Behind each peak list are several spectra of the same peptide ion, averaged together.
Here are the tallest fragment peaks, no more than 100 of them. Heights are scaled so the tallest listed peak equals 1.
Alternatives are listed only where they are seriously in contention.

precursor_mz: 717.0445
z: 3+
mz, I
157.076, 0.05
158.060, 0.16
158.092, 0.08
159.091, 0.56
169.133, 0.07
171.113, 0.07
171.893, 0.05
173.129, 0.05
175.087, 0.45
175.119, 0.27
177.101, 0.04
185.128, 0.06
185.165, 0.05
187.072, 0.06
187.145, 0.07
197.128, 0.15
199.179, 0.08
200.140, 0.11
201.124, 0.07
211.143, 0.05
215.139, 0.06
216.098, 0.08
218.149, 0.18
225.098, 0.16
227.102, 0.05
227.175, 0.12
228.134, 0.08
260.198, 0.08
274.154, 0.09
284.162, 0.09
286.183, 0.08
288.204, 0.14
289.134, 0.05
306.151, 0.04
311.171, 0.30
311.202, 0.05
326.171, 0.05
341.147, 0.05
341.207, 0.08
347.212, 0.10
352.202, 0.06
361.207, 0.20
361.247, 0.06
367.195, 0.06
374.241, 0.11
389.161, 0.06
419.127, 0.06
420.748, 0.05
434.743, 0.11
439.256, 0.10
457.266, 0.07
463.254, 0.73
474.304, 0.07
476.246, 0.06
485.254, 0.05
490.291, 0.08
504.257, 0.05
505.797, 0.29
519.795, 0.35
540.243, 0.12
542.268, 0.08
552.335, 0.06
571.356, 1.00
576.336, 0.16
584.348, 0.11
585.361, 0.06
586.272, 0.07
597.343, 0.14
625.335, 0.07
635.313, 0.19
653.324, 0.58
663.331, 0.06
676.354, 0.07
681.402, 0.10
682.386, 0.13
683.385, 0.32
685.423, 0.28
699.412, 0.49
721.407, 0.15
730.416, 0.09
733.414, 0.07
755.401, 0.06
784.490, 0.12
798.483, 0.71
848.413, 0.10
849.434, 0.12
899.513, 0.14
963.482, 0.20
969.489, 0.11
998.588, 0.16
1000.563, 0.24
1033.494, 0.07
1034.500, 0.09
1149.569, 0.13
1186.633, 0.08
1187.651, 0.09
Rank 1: HSVSELPVNWW[Oxidation]VQPSVIR (0.99)
Modifications: oxidation on W11; Molecular formula: C99H149N27O27; Monoisotopic mass: 2148.1116 Da; Intensity explained: 48%; Cleavages seen: 12 of 17; Organism: Escherichia coli; Residues whose order the peaks leave open: H1-S2, V3-E5, P7-V8, S15-V16
Peak labels: 158.09 is y1-NH3 | 159.09 is imm W | 169.13 is int PV-CO | 175.12 is y1 | 197.13 is int PV | 200.14 is int VQ-CO | 211.14 is int LP | 225.10 is b2 | 228.13 is int VQ | 284.16 is int PSV | 286.18 is y5(2+) | 288.20 is y2 | 306.15 is b3-H2O | 311.17 is int PVN | 341.21 is y6-H2O(2+) | 389.16 is int WW[Oxidation] | 439.26 is int ELPV | 474.30 is y4 | 540.24 is b5 | 571.36 is y5 | 625.34 is a6 | 635.31 is b6-H2O | 653.32 is b6 | 681.40 is y6-H2O | 682.39 is y6-NH3 | 699.41 is y6 | 798.48 is y7 | 849.43 is b8 | 963.48 is b9 | 1000.56 is y8 | 1149.57 is b10 | 1186.63 is y9 | 1187.65 is y9 iso1

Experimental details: Sample from Escherichia coli. Dissociation method: HCD.